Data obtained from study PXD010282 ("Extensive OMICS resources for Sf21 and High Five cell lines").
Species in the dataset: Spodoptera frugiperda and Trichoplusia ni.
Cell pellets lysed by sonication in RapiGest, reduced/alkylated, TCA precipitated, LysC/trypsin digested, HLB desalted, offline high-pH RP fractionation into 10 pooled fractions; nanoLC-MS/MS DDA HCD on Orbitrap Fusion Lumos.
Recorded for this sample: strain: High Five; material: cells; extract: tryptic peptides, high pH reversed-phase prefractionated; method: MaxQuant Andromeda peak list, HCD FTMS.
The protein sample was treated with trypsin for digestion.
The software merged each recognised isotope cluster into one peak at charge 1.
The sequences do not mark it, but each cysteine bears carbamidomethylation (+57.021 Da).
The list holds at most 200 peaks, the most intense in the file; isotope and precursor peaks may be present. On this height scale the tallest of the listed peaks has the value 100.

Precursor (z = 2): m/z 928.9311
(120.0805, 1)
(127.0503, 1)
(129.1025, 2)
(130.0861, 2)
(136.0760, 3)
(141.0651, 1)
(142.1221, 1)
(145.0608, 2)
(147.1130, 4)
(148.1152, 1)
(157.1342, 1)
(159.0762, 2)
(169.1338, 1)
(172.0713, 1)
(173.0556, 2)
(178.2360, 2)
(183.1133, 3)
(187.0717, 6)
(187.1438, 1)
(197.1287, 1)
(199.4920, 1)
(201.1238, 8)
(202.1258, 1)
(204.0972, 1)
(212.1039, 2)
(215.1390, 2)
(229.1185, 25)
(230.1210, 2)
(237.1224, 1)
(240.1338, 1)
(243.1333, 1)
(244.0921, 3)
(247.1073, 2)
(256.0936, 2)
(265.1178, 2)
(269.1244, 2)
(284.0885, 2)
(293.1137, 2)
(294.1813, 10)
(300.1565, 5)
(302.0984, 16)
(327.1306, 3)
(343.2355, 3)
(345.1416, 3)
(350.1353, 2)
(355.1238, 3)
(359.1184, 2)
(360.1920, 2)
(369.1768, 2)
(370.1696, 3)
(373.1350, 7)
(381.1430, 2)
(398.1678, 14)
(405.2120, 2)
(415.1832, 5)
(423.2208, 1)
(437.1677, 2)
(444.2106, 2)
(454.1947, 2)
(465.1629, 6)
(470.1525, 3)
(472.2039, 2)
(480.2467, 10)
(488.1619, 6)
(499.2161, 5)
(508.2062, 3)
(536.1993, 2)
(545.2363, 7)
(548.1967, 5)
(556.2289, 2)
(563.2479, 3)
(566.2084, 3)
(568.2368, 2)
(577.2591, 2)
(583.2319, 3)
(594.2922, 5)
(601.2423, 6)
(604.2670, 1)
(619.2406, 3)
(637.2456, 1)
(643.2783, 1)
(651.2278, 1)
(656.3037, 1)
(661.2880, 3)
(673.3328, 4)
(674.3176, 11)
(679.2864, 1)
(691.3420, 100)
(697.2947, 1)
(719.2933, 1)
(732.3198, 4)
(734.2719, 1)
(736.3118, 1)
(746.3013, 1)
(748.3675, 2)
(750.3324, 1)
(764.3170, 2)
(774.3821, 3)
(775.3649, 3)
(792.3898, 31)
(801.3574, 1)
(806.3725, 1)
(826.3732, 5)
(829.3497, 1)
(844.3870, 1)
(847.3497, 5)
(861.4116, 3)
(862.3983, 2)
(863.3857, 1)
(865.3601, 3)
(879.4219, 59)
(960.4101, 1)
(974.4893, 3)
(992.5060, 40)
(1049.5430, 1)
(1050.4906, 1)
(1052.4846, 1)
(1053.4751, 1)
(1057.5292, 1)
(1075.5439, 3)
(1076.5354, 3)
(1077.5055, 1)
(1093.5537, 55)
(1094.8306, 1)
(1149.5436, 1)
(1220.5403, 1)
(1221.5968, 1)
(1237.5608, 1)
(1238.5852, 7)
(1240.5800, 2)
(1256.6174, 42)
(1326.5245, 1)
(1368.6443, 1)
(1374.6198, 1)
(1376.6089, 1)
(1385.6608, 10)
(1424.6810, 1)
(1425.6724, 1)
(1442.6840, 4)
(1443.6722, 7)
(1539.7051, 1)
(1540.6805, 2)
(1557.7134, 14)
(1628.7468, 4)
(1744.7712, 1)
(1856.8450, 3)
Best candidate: LDAN[Deamidated]GEYTLSTPNGEFK 99%
Elemental formula: C81H121N19O31
Theoretical neutral mass: 1855.8476 Da
Precursor error: +0.0 ppm
Cleavages seen: 15 of 16
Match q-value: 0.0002
Protein: Glycine--tRNA ligase (LOC113494610, A0A7E5VKI3)
Location: 530-546
Organism: Trichoplusia ni
Neutral mass: 1855.848 Da
Order not fixed by the main ion series: L1-D2
Peak labels:
m/z 120.0805: imm F
m/z 129.1025: y1-18
m/z 130.0861: y1-17
m/z 136.0760: imm Y
m/z 145.0608: int N[Deamidated]G-28
m/z 147.1130: y1
m/z 148.1152: y1+i
m/z 159.0762: int DA-28
m/z 172.0713: int NG
m/z 173.0556: int N[Deamidated]G
m/z 187.0717: int DA
m/z 187.1438: int TL-28
m/z 197.1287: int TL-18
m/z 201.1238: a2
m/z 202.1258: a2+i
m/z 212.1039: int PN
m/z 215.1390: int TL
m/z 229.1185: b2
m/z 230.1210: b2+i
m/z 237.1224: int YT-28
m/z 244.0921: int AN[Deamidated]G
m/z 247.1073: int YT-18
m/z 265.1178: int YT
m/z 269.1244: int PNG
m/z 293.1137: int EY
m/z 294.1813: y2
m/z 300.1565: b3
m/z 302.0984: int DAN[Deamidated]
m/z 350.1353: int GEY
m/z 359.1184: int DAN[Deamidated]G
m/z 370.1696: int TPNG
m/z 373.1350: int AN[Deamidated]GE
m/z 398.1678: int PNGE
m/z 405.2120: y3-18
m/z 415.1832: b4
m/z 423.2208: y3
m/z 444.2106: a5
m/z 454.1947: b5-18
m/z 465.1629: int N[Deamidated]GEY
m/z 472.2039: b5
m/z 480.2467: y4
m/z 545.2363: int PNGEF
m/z 577.2591: y5-17
m/z 583.2319: b6-18
m/z 594.2922: y5
m/z 601.2423: b6
m/z 673.3328: y6-18
m/z 674.3176: y6-17
m/z 691.3420: y6
m/z 736.3118: a7
m/z 746.3013: b7-18
m/z 764.3170: b7
m/z 774.3821: y7-18
m/z 775.3649: y7-17
m/z 792.3898: y7
m/z 847.3497: b8-18
m/z 861.4116: y8-18
m/z 862.3983: y8-17
m/z 863.3857: y16-18^2
m/z 865.3601: b8
m/z 879.4219: y8
m/z 974.4893: y9-18
m/z 992.5060: y9
m/z 1075.5439: y10-18
m/z 1076.5354: y10-17
m/z 1093.5537: y10
m/z 1256.6174: y11
m/z 1368.6443: y12-17
m/z 1385.6608: y12
m/z 1424.6810: y13-18
m/z 1425.6724: y13-18+i
m/z 1442.6840: y13
m/z 1539.7051: y14-18
m/z 1540.6805: y14-17
m/z 1557.7134: y14
m/z 1628.7468: y15